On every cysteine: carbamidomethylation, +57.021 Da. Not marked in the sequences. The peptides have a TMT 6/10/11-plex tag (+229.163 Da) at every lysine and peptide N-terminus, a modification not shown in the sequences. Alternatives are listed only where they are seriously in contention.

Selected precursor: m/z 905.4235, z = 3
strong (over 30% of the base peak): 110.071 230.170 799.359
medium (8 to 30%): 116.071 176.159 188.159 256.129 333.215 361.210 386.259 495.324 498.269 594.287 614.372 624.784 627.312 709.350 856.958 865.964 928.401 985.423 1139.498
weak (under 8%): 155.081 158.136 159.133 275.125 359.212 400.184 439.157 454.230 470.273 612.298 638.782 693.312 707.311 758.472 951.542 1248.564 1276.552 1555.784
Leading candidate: MHEGDEGPGHHHKPGLGEGT[Phospho]P (0.99)
Mods: phosphorylation on T20
Formula: C107[13C]8H175N32[15N]2O38PS
Monoisotopic mass: 2713.2474 Da
Error: +0.5 ppm
Backbone bonds with an ion: 10 of 20
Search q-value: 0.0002
Source protein: Protein S100-A9 (S100A9, P06702)
Organism: Homo sapiens
Order taken from the database: G4-D5, P8-G9, H12-T20
Ions assigned:
110.071 → immonium H
116.071 → y1
155.081 → GP internal
230.170 → tag ion
256.129 → y3-98
275.125 → HH internal
333.215 → a1
361.210 → b1
400.184 → b5^2+
439.157 → HEGD internal
454.230 → PGLGE internal
470.273 → a2
495.324 → HK internal
498.269 → b2
612.298 → y7-98
627.312 → b3
638.782 → b10^2+
707.311 → b11^2+
709.350 → y8-98
799.359 → b5
928.401 → b6
985.423 → b7
1139.498 → b9
1248.564 → a10
1276.552 → b10

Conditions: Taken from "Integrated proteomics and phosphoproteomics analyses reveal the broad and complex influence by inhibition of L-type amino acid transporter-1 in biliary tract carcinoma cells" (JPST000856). The sample material stems from Homo sapiens. Experimental condition: strain: KKU-213; material: biliary tract cancer cells; extract: IMAC phosphopeptide enrichment. The digest was prepared with trypsin. Recorded on Q Exactive.